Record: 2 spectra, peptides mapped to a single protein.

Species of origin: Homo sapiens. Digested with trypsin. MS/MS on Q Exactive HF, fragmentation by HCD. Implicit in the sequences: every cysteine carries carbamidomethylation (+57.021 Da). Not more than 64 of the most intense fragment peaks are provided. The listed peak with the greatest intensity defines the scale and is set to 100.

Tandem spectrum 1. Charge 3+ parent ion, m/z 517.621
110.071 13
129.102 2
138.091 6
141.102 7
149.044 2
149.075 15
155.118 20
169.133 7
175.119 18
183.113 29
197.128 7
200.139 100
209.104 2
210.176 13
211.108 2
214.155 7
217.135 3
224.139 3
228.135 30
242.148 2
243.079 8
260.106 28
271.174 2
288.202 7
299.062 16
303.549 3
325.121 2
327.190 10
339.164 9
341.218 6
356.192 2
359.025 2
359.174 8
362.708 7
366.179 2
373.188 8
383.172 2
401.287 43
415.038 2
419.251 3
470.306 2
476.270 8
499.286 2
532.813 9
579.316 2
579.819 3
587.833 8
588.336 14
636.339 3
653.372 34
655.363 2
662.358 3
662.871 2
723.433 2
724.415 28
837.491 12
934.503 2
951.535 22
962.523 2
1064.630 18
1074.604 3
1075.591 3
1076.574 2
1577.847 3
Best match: NLMQLNLAHN(deam)ILR
ID confidence: 0.98
Annotated peaks:
  110.07 immonium H
  175.12 y1
  200.14 a2
  209.10 internal AH
  211.11 b2-NH3
  214.16 internal QL-CO
  228.14 b2
  242.15 internal QL
  260.11 internal MQ
  271.17 y2-NH3
  288.20 y2
  327.19 y5^2
  341.22 internal LNL
  356.19 internal QLN
  359.17 b3
  362.71 y6^2
  366.18 internal HN(deam)I
  373.19 internal LMQ
  401.29 y3
  419.25 y7^2
  476.27 y8^2
  499.29 y4-NH3
  532.81 y9^2
  588.34 y10-NH3^2
  636.34 y5-NH3
  653.37 y5
  662.36 y11^2
  724.42 y6
  837.49 y7
  934.50 y8-NH3
  951.54 y8
  1064.63 y9

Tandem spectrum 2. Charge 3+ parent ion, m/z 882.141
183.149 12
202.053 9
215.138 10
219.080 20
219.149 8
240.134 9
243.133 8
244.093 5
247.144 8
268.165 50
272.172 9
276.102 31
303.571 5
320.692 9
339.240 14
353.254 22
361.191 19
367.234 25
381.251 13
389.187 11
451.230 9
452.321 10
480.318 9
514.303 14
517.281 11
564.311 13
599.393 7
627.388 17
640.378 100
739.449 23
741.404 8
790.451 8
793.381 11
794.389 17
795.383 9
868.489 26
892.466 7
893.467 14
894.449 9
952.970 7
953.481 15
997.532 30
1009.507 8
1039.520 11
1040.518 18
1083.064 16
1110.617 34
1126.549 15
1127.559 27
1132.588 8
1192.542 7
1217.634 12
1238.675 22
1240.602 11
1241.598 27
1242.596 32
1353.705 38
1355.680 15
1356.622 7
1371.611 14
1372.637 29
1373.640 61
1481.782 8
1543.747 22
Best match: LPGLVFLYMEKN(deam)QLEEVPSALPR
ID confidence: 0.95
Annotated peaks:
  183.15 a2
  215.14 internal LE-CO
  219.15 internal VF-CO
  243.13 internal LE
  244.09 internal N(deam)Q
  247.14 internal VF
  268.17 b3
  272.17 y2
  320.69 y6^2
  353.25 a4
  367.23 internal PGLV
  381.25 b4
  389.19 internal MEK
  452.32 a5
  480.32 b5
  514.30 internal PGLVF
  599.39 a6
  627.39 b6
  640.38 y6
  739.45 y7
  741.40 y13^2
  868.49 y8
  952.97 y16^2
  953.48 b16^2
  997.53 y9
  1009.51 y17^2
  1083.06 y18^2
  1110.62 y10
  1132.59 y19^2
  1217.63 y21^2
  1238.68 y11
  1353.71 y12
  1481.78 y13

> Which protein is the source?
Prolargin (PRELP, P51888).

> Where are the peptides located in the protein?
LPGLVFLYMEKNQLEEVPSALPR (149-171), NLMQLNLAHNILR (222-234).

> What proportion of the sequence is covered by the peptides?
Out of 382 residues, 36; that is 9%.